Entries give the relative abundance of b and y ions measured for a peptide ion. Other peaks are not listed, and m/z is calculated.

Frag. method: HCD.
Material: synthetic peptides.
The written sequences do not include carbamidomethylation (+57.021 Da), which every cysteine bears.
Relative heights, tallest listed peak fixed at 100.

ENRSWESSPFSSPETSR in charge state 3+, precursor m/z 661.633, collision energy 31
763.358[100] y7+, 976.412[83] b8+,
589.294[79] y5+, 1007.479[61] y9+,
504.243[52] y9++, 910.427[48] y8+,
676.326[44] y6+, 295.151[24] y5++,
802.348[24] b6+, 889.380[20] b7+,
673.305[11] b5+, 363.199[10] y3+,
492.241[6] y4+, 1220.533[6] b10+,
338.667[5] y6++, 400.194[5] b3+,
547.759[5] y10++, 488.710[4] b8++,
1094.511[4] y10+, 1181.543[4] y11+,
401.678[3] b6++, 487.226[3] b4+,
861.374[3] b15++, 445.194[2] b7++,
537.236[2] b9++, 1394.597[2] b12+,
175.119[1] y1+, 262.151[1] y2+,
610.770[1] b10++

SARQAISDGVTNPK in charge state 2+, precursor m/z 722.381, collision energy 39
244.166[100] y2+, 829.416[54] b8+,
886.438[35] b9+, 147.113[32] y1+,
1200.597[27] b12+, 627.357[14] b6+,
315.178[11] b3+, 358.208[11] y3+,
985.506[11] b10+, 514.273[8] b5+,
1086.554[8] b11+, 159.076[7] b2+,
443.236[6] b4+, 714.389[6] b7+,
459.256[5] y4+, 615.346[5] y6+,
443.723[4] b9++, 1129.585[3] y11+,
817.405[2] y8+

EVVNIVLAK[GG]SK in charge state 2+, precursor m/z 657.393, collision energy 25
759.472[100] y6+, 660.404[57] y5+,
986.599[46] y8+, 547.320[36] y4+,
229.118[29] b2+, 555.314[27] b5+,
543.338[22] y9++, 872.556[21] y7+,
1085.668[21] y9+, 442.230[20] b4+,
476.283[17] y3+, 328.187[12] b3+,
234.145[11] y2+, 654.382[11] b6+,
493.803[4] y8++, 767.466[4] b7+,
838.503[3] b8+, 147.113[2] y1+,
592.872[2] y10++, 1080.641[2] b9+

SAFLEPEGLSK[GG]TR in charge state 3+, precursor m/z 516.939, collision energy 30
501.272[100] y8++, 605.337[49] y4+,
1001.537[40] y8+, 775.442[29] y6+,
159.076[19] b2+, 306.145[14] b3+,
518.305[10] y3+, 904.485[10] y7+,
276.167[9] y2+, 548.271[7] b5+,
565.794[7] y9++, 718.421[6] y5+,
303.172[5] y4++, 695.870[4] y11++,
1130.580[4] y9+, 175.119[3] y1+,
419.229[3] b4+, 831.388[3] b8+,
359.714[2] y5++, 388.225[2] y6++,
622.336[2] y10++, 452.746[1] y7++,
645.324[1] b6+

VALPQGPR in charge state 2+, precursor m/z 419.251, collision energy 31
554.305[100] y5+, 277.656[42] y5++,
171.113[33] b2+, 667.389[22] y6+,
738.426[18] y7+, 457.252[9] y4+,
329.193[7] y3+, 334.198[5] y6++,
284.197[3] b3+, 175.119[2] y1+,
272.172[1] y2+

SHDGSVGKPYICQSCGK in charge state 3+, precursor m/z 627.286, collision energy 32
225.098[100] b2+, 1112.486[51] y9+,
556.747[39] y9++, 739.286[35] y6+,
828.379[26] y15++, 852.370[25] y7+,
340.125[23] b3+, 451.197[15] y4+,
484.179[13] b5+, 1015.434[13] y8+,
204.134[12] y2+, 640.269[12] b7+,
770.866[12] y14++, 364.165[11] y3+,
583.247[10] b6+, 768.363[10] b8+,
226.102[9] y4++, 571.285[9] b11++,
579.255[8] y5+, 397.147[7] b4+,
147.113[5] y1+, 514.743[5] b10++,
433.212[4] b9++, 620.794[4] y10++,
649.305[4] y11++, 1297.603[3] y11+,
651.301[2] b12++, 698.839[2] y12++,
715.330[2] b13++, 742.355[2] y13++,
865.416[2] b9+, 1028.480[1] b10+

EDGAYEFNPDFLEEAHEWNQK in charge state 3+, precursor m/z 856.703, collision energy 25
952.434[100] y15++, 821.878[95] y13++,
1098.487[95] y17++, 1016.955[82] y16++,
878.900[62] y14++, 1162.516[19] y19++,
373.135[12] b4+, 302.098[10] b3+,
841.395[9] y6+, 1134.006[9] y18++,
1170.517[9] y9+, 536.199[5] b5+,
912.432[5] y7+, 665.241[4] b6+,
1041.475[4] y8+, 147.113[3] y1+,
245.077[3] b2+

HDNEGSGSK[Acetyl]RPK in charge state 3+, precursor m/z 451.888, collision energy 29
608.799[100] y11++, 714.426[93] y6+,
357.716[85] y6++, 553.200[66] b5+,
657.404[62] y5+, 253.093[55] b2+,
496.179[50] b4+, 555.750[45] b10++,
367.136[39] b3+, 244.166[38] y2+,
570.372[36] y4+, 401.233[33] y7++,
429.743[32] y8++, 551.286[31] y10++,
801.458[30] y7+, 248.593[29] b4++,
277.104[26] b5++, 400.267[26] y3+,
329.206[18] y5++, 858.479[17] y8+,
697.254[14] b7+